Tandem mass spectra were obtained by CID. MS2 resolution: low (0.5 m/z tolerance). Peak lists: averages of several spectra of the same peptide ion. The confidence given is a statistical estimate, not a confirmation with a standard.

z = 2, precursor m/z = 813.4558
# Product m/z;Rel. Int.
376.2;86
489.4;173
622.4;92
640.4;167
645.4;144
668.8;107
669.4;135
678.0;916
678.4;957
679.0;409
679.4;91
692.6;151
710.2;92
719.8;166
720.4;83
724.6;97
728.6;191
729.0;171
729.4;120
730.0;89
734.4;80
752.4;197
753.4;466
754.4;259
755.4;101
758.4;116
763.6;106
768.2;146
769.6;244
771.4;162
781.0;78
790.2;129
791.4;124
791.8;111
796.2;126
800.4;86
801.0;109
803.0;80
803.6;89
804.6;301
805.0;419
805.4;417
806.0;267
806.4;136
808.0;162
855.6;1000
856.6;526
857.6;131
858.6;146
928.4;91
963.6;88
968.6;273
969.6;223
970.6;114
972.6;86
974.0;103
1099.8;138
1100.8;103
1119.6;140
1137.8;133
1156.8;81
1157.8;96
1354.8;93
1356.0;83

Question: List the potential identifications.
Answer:
1) GLTPTGMLPLGVLSGGR (99%)

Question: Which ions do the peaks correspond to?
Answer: y9 at 855.6, y14++ at 678.0, y9 isotope at 856.6, b8-H2O at 753.4, p-NH3++ at 805.4, p-H2O++ at 804.6, y10 at 968.6, b8-H2O isotope at 754.4, y15++ at 728.6, y5 at 489.4, b7-H2O at 640.4, b8 at 771.4, y7 at 645.4, b12-H2O at 1119.6, y11 at 1099.8, b12 at 1137.8, y8 at 758.4, y11 isotope at 1100.8, y14 at 1354.8, b10-H2O at 963.6, y4 at 376.2, y14 isotope at 1356.0, y12 at 1156.8

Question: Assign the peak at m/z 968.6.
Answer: That peak, m/z 968.6, is y10: the last 10 residues (LPLGVLSGGR), charge 1+.

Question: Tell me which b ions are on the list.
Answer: b8 and b12.

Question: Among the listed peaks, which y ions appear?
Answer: y4, y5, y7, y8, y9, y10, y11, y12, y14 and y15.